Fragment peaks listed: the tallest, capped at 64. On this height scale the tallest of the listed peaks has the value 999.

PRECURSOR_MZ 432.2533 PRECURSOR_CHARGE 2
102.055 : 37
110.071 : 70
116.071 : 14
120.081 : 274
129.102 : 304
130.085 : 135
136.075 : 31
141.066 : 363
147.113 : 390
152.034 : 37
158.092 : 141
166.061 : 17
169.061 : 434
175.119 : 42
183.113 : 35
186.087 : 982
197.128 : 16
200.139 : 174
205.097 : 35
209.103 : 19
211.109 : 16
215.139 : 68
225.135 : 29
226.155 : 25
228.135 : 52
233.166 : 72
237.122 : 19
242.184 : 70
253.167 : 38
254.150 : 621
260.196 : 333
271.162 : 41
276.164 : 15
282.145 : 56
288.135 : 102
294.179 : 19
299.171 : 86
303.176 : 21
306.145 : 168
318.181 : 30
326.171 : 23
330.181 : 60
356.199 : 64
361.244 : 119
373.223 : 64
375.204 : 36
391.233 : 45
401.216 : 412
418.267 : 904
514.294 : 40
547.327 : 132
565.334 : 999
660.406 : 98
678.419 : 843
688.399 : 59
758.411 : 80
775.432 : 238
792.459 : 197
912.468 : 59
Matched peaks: 147.113: y(1) +K; 260.196: y(2) +L; 361.244: y(3) +T; 418.267: y(4) +G; 565.334: y(5) +F; 678.419: y(6) +L; 792.459: y(7) +N; 186.087: b(2) +AN; 299.171: b(3) +L; 129.102: y(1)-H2O; 130.085: y(1)-NH3; 242.184: y(2)-H2O; 547.327: y(5)-H2O; 660.406: y(6)-H2O; 775.432: y(7)-NH3; 169.061: b(2)-NH3; 282.145: b(3)-NH3; 158.092: a(2); 197.128: TL-H2O internal; 200.139: NL-CO internal; 205.097: FG internal; 215.139: TL internal; 228.135: NL internal; 288.135: FGT-H2O internal; 306.145: FGT internal; 318.181: LFG internal; 375.204: NLF internal; 120.081: Imm-F
Best candidate: ANLFGTLK
Reliability: 99%
Formula: C40H66N10O11
Calculated monoisotopic mass: 862.4913 Da
Error: +0.9 ppm
Matched intensity: 75%
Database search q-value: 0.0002
Observed mass: 862.492 Da
Order not shown by the fragments: none

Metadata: Digestion protease: trypsin.